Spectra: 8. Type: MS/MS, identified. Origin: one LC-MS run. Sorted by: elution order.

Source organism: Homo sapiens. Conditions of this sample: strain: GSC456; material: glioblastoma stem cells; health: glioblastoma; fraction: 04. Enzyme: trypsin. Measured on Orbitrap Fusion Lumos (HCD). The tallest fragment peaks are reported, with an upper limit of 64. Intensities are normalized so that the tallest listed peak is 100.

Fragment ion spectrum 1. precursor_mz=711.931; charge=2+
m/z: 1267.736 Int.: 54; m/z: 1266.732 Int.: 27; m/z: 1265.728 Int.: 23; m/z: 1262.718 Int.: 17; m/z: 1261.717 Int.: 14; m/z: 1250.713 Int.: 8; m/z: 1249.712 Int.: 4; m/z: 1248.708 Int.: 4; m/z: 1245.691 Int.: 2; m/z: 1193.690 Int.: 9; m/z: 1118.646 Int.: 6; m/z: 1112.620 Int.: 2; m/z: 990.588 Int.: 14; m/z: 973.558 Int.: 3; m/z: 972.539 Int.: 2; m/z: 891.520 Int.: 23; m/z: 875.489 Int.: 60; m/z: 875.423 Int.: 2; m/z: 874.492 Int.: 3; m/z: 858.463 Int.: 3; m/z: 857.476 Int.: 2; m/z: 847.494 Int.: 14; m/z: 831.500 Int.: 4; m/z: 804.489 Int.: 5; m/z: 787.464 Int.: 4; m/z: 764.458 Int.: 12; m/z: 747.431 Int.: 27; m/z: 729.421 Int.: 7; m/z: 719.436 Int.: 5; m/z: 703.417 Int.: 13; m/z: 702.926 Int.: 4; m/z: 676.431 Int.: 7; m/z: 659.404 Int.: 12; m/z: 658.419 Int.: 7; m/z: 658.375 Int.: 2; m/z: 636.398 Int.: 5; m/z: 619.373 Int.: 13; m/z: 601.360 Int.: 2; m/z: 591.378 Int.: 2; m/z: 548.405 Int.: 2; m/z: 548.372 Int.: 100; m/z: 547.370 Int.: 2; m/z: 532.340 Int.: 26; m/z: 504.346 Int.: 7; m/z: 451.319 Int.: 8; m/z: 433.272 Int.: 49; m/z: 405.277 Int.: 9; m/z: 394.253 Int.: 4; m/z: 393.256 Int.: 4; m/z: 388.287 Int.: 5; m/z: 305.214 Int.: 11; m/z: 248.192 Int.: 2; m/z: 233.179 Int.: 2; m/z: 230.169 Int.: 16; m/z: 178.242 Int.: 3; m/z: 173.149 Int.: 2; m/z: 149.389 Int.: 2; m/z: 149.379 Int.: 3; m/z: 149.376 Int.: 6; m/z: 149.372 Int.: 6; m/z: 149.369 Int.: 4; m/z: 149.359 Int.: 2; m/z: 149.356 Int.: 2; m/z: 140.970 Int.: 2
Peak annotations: {"y1+ +K(+304.21)": 451.319, "y2+ +P": 548.372, "y3+ +Q": 676.431, "y4+ +Q": 804.489, "y5+ +S": 891.520, "y6+ +V": 990.588, "b1+ +(+304.21)-Q": 433.272, "b2+ +V": 532.340, "b3+ +S": 619.373, "b4+ +Q": 747.431, "b5+ +Q": 875.489, "b6+ +P": 972.539, "y3-H2O+": 658.419, "y3-NH3+": 659.404, "y4-NH3+": 787.464, "y5-NH3+": 874.492, "y6-NH3+": 973.558, "b3-H2O+": 601.360, "b4-H2O+": 729.421, "b5-H2O+": 857.476, "b5-NH3+": 858.463, "a1+": 405.277, "a2+": 504.346, "a3+": 591.378, "a4+": 719.436, "a5+": 847.494, "parent-H2O++": 702.926, "parent-NH3++": 703.417, "whole tag": 305.214}
Suggested sequence: (+304.21)-QVSQQPK(+304.21) 99%
Chemical formula: C50[13C]14H109N13[15N]4O18; Calculated mass: 1421.8488 Da; Order not fixed by the main ion series: none

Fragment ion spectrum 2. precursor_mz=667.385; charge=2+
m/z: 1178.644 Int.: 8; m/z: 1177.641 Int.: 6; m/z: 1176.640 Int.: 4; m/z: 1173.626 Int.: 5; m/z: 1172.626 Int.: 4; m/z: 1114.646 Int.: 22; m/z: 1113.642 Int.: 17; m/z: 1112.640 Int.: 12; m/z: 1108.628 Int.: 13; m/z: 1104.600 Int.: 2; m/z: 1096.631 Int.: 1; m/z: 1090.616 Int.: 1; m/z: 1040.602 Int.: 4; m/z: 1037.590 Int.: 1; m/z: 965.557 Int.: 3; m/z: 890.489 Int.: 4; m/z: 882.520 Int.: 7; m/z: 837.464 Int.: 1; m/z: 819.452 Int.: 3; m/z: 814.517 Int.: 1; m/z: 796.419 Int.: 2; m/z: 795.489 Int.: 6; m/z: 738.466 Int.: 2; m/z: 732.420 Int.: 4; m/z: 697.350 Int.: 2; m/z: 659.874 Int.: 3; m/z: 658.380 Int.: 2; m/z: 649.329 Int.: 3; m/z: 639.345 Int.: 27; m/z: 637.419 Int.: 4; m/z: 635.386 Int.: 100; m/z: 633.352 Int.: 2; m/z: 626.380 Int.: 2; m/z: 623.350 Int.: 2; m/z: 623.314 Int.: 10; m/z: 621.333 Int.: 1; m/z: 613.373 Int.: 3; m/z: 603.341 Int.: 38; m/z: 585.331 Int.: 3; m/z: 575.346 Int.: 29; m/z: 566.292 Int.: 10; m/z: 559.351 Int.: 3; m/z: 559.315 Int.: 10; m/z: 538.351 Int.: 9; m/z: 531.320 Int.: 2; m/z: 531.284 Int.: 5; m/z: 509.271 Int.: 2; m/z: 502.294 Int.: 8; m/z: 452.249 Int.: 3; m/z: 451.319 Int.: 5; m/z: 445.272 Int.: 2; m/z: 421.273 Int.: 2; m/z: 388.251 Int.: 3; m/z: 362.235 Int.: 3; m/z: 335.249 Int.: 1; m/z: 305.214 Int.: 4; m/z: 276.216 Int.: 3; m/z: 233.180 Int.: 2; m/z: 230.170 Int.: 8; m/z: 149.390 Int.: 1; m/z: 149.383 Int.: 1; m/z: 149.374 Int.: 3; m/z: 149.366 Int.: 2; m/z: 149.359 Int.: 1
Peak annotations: {"y1+ +K(+304.21)": 451.319, "y2+ +S": 538.351, "y3+ +V": 637.419, "y4+ +T": 738.466, "y5+ +G": 795.489, "y6+ +S": 882.520, "b1+ +(+304.21)-M(+15.99)": 452.249, "b4+ +SGT": 697.350, "b5+ +V": 796.419, "b4-CH4SO+": 633.352, "b5-CH4SO+": 732.420, "b6-CH4SO+": 819.452, "parent-CH4SO++": 635.386, "parent-H2O++": 658.380, "whole tag": 305.214}
Suggested sequence: (+304.21)-M(+15.99)SGTVSK(+304.21) 90%
Chemical formula: C44[13C]14H102N10[15N]4O18S; Calculated mass: 1332.7568 Da; Order not fixed by the main ion series: none

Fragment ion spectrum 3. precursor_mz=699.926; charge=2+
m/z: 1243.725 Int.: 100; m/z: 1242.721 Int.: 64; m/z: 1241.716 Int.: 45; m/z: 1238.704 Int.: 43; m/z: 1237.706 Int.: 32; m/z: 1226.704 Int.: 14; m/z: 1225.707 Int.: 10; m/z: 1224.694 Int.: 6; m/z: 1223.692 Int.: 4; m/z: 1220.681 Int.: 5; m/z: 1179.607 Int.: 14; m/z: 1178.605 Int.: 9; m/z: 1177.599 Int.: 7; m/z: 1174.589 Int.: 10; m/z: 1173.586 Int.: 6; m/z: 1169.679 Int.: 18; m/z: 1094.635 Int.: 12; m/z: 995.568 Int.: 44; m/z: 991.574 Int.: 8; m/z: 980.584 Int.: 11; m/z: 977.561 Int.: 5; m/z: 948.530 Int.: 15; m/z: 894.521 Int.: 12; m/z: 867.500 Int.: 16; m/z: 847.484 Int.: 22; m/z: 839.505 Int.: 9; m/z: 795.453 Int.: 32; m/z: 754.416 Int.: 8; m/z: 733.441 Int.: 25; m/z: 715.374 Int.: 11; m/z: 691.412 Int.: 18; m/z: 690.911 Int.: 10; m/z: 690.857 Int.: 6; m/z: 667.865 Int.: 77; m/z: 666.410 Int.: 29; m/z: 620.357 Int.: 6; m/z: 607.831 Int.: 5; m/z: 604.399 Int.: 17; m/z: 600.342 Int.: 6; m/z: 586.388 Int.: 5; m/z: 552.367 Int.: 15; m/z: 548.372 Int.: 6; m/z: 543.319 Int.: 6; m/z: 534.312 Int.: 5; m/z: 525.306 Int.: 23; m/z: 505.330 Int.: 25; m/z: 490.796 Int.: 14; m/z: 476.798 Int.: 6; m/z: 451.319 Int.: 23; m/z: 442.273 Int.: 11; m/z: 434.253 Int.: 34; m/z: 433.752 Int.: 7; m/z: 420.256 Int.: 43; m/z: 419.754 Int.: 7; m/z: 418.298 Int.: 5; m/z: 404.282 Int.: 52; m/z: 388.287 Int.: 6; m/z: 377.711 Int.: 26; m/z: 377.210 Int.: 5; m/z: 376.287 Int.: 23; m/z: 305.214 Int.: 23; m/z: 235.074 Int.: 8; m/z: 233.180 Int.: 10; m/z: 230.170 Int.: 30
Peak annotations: {"y1+ +K(+304.21)": 451.319, "y2+ +T": 552.367, "y3+ +N": 666.410, "y4+ +E": 795.453, "y5+ +V": 894.521, "y6+ +T": 995.568, "b1+ +(+304.21)-V": 404.282, "b2+ +T": 505.330, "b3+ +V": 604.399, "b4+ +E": 733.441, "b5+ +N": 847.484, "b6+ +T": 948.530, "y6-H2O+": 977.561, "b3-H2O+": 586.388, "a1+": 376.287, "parent-NH3++": 691.412, "whole tag": 305.214}
Suggested sequence: (+304.21)-VTVENTK(+304.21) 99%
Chemical formula: C49[13C]14H109N11[15N]4O19; Calculated mass: 1397.8375 Da; Order not fixed by the main ion series: none

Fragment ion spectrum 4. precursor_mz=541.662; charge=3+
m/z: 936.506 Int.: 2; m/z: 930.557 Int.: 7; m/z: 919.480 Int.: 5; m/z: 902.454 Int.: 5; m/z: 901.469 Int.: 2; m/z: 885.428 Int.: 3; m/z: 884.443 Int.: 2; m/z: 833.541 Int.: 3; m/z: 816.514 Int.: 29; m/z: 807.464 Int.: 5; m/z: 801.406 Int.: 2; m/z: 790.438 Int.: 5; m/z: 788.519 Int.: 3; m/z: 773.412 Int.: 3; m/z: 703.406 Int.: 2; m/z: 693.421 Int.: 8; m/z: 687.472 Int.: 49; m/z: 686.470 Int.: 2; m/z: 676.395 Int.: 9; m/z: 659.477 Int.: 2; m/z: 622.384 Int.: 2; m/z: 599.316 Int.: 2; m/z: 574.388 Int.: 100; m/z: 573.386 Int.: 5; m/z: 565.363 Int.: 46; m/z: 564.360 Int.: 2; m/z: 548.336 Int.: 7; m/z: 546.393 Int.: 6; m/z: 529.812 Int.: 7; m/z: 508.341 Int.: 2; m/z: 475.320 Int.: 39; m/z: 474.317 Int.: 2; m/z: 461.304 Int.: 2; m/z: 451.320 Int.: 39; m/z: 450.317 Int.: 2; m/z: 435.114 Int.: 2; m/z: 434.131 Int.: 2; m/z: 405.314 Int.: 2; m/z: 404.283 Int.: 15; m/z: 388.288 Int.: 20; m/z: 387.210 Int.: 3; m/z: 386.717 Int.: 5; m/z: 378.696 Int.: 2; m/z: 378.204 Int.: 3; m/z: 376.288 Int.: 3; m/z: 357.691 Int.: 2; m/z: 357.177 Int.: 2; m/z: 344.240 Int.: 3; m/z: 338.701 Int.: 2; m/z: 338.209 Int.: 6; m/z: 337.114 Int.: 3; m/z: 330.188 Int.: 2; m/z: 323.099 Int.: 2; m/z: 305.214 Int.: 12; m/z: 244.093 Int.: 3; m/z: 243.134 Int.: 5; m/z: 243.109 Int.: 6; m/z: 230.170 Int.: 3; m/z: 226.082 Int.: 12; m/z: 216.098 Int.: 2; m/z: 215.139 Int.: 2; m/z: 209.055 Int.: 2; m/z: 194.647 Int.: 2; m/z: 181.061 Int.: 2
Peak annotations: {"y1+ +K(+304.21)": 451.320, "y2+ +N": 565.363, "y3+ +Q": 693.421, "y4+ +N": 807.464, "y5+ +E": 936.506, "b1+ +(+304.21)-V": 404.283, "b2+ +A": 475.320, "b3+ +V": 574.388, "b4+ +L": 687.472, "b5+ +E": 816.514, "b6+ +N": 930.557, "y2-NH3+": 548.336, "y3-NH3+": 676.395, "y3-NH3++": 338.701, "y4-NH3+": 790.438, "y5-NH3+": 919.480, "a1+": 376.288, "a3+": 546.393, "a4+": 659.477, "a5+": 788.519, "internal LE-CO": 215.139, "internal EN-CO": 216.098, "internal EN-H2O": 226.082, "internal NQ": 243.109, "internal LE": 243.134, "internal EN": 244.093, "internal LEN": 357.177, "whole tag": 305.214}
Suggested sequence: (+304.21)-VAVLENQNK(+304.21) 99%
Chemical formula: C59[13C]14H125N15[15N]4O21; Calculated mass: 1621.9649 Da; Order not fixed by the main ion series: none

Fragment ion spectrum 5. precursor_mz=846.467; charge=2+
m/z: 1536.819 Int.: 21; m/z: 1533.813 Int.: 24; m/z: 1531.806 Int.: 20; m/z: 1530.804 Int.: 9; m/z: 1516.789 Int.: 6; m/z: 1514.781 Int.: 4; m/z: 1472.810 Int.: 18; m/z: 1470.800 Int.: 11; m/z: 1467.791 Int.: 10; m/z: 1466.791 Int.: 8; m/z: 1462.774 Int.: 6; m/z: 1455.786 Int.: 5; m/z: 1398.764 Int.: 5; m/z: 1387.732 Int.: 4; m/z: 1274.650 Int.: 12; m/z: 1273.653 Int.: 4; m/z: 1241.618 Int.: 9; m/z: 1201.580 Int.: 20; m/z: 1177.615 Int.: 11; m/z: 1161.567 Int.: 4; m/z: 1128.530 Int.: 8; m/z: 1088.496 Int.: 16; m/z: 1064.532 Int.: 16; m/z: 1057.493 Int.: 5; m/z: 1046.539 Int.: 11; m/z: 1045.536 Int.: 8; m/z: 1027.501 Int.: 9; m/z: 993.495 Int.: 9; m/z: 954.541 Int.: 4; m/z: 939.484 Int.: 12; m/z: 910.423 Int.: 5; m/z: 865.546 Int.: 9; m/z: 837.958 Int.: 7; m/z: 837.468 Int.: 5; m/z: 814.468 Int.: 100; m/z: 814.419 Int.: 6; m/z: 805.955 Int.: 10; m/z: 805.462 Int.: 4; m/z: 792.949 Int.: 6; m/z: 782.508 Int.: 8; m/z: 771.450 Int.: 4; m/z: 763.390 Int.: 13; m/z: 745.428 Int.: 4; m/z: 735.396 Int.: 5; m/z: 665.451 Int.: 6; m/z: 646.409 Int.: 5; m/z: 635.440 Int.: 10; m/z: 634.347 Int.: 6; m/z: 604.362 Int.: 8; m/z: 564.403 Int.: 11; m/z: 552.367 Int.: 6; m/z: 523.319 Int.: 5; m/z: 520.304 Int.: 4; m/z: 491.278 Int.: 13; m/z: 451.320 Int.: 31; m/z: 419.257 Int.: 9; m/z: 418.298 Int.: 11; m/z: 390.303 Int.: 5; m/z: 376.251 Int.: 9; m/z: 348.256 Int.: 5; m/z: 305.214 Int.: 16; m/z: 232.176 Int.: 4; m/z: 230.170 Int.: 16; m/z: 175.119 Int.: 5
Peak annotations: {"y1+ +K(+304.21)": 451.320, "y2+ +I": 564.403, "y3+ +A": 635.440, "y4+ +F": 782.508, "b1+ +(+304.21)-N": 419.257, "b2+ +T": 520.304, "b3+ +N": 634.347, "b4+ +E": 763.390, "b5+ +M(+15.99)": 910.423, "b6+ +F": 1057.493, "b7+ +A": 1128.530, "b8+ +I": 1241.618, "y5-CH4SO+": 865.546, "b6-CH4SO+": 993.495, "b7-CH4SO+": 1064.532, "b8-CH4SO+": 1177.615, "a4+": 735.396, "parent-CH4SO++": 814.468, "parent-H2O++": 837.468, "parent-NH3++": 837.958, "whole tag": 305.214}
Suggested sequence: (+304.21)-NTNEM(+15.99)FAIK(+304.21) 99%
Chemical formula: C62[13C]14H124N14[15N]4O22S; Calculated mass: 1690.9209 Da; Order not fixed by the main ion series: none

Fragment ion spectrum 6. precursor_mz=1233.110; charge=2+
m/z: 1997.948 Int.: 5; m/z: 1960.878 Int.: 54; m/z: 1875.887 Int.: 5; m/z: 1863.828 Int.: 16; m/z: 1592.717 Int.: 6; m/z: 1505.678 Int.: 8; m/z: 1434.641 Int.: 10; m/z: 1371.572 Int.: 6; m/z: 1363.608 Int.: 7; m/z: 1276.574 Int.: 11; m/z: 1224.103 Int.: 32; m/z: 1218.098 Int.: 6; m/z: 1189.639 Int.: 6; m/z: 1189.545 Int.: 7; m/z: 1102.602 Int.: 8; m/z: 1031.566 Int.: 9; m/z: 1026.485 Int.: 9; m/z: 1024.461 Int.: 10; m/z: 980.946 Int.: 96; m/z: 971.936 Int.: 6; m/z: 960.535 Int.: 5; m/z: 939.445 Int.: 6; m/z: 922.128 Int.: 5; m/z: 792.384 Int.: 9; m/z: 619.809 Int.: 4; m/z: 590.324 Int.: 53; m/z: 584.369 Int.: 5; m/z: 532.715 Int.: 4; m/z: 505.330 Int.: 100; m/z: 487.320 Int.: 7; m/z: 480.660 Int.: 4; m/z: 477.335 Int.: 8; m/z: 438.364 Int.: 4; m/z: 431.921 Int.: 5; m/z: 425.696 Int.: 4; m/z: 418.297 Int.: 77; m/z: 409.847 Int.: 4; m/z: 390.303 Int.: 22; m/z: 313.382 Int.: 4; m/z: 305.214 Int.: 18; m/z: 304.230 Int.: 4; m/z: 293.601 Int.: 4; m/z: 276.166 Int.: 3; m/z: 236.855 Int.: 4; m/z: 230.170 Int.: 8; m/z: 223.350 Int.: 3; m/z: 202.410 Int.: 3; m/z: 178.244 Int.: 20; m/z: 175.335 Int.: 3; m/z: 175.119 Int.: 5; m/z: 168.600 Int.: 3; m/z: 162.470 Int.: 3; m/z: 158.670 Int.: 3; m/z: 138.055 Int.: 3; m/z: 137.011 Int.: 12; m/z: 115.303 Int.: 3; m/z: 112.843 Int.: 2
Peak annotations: {"y1+ +R": 175.119, "y2+ +T": 276.166, "y5+ +LNS": 590.324, "y7+ +SD": 792.384, "y8+ +F": 939.445, "y9+ +S": 1026.485, "y10+ +Y": 1189.545, "y11+ +S": 1276.574, "y12+ +S": 1363.608, "y13+ +A": 1434.641, "y14+ +A": 1505.678, "y15+ +S": 1592.717, "y18+ +PSS": 1863.828, "y19+ +P": 1960.878, "y19++": 980.946, "y20++ +S": 1024.461, "b1+ +(+304.21)-L": 418.297, "b2+ +S": 505.330, "b7+": 960.535, "b8+ +A": 1031.566, "b9+ +A": 1102.602, "b10+ +S": 1189.639, "b16+": 1875.887, "y19-H2O++": 971.936, "b2-H2O+": 487.320, "b3-H2O+": 584.369, "a1+": 390.303, "a2+": 477.335, "parent-H2O++": 1224.103, "whole tag": 305.214}
Suggested sequence: (+304.21)-LSPPSSSAASSYSFSDLNSTR 99%
Chemical formula: C99[13C]7H166N26[15N]2O39; Calculated mass: 2464.2043 Da; Order not fixed by the main ion series: P4-S6, S15-D16, L17-S19

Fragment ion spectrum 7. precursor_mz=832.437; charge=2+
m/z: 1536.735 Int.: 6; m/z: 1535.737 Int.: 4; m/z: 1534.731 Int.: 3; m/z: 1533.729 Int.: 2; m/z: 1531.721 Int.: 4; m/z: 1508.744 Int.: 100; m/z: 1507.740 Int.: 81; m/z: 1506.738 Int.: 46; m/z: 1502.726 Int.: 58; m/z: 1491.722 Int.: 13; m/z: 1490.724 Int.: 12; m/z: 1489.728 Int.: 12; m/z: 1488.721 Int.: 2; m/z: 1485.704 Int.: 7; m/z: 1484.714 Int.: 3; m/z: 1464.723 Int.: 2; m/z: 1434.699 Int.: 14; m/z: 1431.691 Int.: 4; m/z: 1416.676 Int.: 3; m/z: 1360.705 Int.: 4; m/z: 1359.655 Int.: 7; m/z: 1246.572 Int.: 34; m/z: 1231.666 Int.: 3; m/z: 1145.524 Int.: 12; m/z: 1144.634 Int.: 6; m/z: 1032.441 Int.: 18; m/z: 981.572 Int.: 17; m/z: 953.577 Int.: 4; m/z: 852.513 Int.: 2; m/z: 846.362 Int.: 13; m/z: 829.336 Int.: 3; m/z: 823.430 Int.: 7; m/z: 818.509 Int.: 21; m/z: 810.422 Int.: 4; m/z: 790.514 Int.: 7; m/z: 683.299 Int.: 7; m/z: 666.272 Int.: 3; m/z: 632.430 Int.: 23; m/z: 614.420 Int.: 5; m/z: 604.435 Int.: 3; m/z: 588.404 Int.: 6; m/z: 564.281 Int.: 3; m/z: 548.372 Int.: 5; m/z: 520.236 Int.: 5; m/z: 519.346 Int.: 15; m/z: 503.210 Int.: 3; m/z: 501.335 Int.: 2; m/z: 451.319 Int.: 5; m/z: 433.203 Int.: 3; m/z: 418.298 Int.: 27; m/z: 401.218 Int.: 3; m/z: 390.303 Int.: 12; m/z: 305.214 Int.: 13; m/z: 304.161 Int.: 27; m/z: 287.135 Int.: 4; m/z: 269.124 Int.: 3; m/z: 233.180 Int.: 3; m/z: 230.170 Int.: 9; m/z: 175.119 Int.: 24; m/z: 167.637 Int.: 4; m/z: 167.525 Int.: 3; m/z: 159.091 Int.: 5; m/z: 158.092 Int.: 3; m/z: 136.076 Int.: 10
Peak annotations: {"y1+ +R": 175.119, "y2+ +E": 304.161, "y3+ +E": 433.203, "y4+ +S": 520.236, "y5+ +Y": 683.299, "y6+ +Y": 846.362, "y7+ +W": 1032.441, "y8+ +L": 1145.524, "y9+ +T": 1246.572, "b1+ +(+304.21)-L": 418.298, "b2+ +T": 519.346, "b3+ +L": 632.430, "b4+ +W": 818.509, "b5+ +Y": 981.572, "b6+ +Y": 1144.634, "b7+ +S": 1231.666, "b8+ +E": 1360.705, "y1-NH3+": 158.092, "y2-NH3+": 287.135, "y4-NH3+": 503.210, "y5-NH3+": 666.272, "y6-NH3+": 829.336, "b2-H2O+": 501.335, "b3-H2O+": 614.420, "a1+": 390.303, "a3+": 604.435, "a4+": 790.514, "a5+": 953.577, "parent-H2O++": 823.430, "internal TLW": 401.218, "internal TLWY": 564.281, "Imm-Y": 136.076, "Imm-W": 159.091, "whole tag": 305.214}
Suggested sequence: (+304.21)-LTLWYYSEER 99%
Chemical formula: C72[13C]7H115N15[15N]2O22; Calculated mass: 1662.8578 Da; Order not fixed by the main ion series: none

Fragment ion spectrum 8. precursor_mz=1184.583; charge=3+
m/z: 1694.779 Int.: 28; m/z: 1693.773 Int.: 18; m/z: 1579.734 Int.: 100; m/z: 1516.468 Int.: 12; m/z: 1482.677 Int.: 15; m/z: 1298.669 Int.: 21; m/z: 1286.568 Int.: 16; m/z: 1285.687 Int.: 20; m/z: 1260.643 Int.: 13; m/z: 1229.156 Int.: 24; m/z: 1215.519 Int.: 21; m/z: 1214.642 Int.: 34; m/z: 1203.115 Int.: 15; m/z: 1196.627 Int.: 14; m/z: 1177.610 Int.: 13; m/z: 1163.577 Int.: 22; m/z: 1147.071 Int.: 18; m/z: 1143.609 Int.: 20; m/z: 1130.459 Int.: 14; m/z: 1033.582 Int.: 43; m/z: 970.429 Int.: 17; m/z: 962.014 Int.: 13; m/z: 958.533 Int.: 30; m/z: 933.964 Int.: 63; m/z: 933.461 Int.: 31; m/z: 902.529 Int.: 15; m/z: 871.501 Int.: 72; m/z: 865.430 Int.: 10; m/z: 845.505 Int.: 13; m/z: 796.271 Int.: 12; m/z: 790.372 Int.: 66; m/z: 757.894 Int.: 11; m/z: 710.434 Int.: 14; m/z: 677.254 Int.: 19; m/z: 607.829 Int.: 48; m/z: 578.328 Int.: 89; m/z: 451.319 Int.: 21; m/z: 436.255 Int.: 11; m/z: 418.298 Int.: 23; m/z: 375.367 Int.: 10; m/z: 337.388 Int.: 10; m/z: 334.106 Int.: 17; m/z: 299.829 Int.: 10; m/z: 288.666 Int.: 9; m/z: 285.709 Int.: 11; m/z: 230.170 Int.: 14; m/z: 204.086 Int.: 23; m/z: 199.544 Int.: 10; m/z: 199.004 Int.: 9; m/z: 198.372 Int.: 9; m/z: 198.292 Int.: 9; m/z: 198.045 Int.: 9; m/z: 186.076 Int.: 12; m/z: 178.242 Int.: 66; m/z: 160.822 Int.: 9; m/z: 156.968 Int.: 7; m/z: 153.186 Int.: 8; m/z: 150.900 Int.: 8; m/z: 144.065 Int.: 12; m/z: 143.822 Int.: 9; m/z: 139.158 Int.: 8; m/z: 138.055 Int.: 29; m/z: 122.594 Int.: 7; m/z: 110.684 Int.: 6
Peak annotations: {"y10+": 1215.519, "y11+ +A": 1286.568, "y13+ +PV": 1482.677, "y14+ +P": 1579.734, "y14++": 790.372, "y15+ +N": 1693.773, "b1+ +(+304.21)-L": 418.298, "b2+ +C(+57.02)": 578.328, "b5+ +PPV": 871.501, "b6+ +S": 958.533, "b8+ +GQ": 1143.609, "b9+ +A": 1214.642, "b10+ +A": 1285.687, "b9-H2O+": 1196.627, "internal AM(+15.99)D": 334.106, "y15+ isotope": 1694.779}
Suggested sequence: (+304.21)-LC(+57.02)PPVSGQAAM(+15.99)DIVVNPPVAGEESFEQFSR 90%
Chemical formula: C149[13C]7H244N38[15N]2O50S2; Calculated mass: 3550.7397 Da; Order not fixed by the main ion series: P3-V5, G7-Q8, M11-V15, P18-V19, G21-R30